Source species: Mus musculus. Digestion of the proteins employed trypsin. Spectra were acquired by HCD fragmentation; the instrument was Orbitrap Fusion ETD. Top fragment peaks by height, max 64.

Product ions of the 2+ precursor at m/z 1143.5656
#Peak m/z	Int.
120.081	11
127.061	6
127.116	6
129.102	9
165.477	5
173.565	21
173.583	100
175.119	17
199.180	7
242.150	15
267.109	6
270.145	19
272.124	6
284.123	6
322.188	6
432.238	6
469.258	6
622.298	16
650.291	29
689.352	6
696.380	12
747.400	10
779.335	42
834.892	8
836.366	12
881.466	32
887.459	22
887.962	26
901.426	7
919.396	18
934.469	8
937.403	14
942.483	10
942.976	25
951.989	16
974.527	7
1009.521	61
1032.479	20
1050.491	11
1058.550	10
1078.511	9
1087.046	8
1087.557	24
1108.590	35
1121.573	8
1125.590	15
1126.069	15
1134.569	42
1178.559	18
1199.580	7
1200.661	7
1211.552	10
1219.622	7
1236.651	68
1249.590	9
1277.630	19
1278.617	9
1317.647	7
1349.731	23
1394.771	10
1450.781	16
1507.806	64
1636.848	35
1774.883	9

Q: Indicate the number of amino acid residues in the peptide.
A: Its length is 20 residues.

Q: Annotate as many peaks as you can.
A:
  175.12 y1 +R
  322.19 y2 +F
  469.26 y3 +F
  696.38 y5 +NL
  881.47 y7 +GQ
  1009.52 y8 +Q
  1108.59 y9 +V
  1236.65 y10 +Q
  1349.73 y11 +I
  1450.78 y12 +T
  1507.81 y13 +G
  1636.85 y14 +E
  887.46 y15++ +H
  1087.05 y19++
  270.15 b3 +(ac)-AGV
  650.29 b6 +DQH
  779.34 b7 +E
  937.40 b9 +GT
  1050.49 b10 +I
  1178.56 b11 +Q
  1219.62 y10-NH3
  942.48 y16-H2O++
  942.98 y16-NH3++
  919.40 b9-H2O
  1032.48 b10-H2O
  242.15 a3
  622.30 a6
  1134.57 parent-H2O++
  267.11 int HE
  272.12 int GVD
  120.08 imm(F)
  887.96 y15++ isotope

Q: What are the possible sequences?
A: (ac)-AGVDQHEGTIQVQGQNLFFR
ID confidence: firm, 99%
Other candidates: nothing close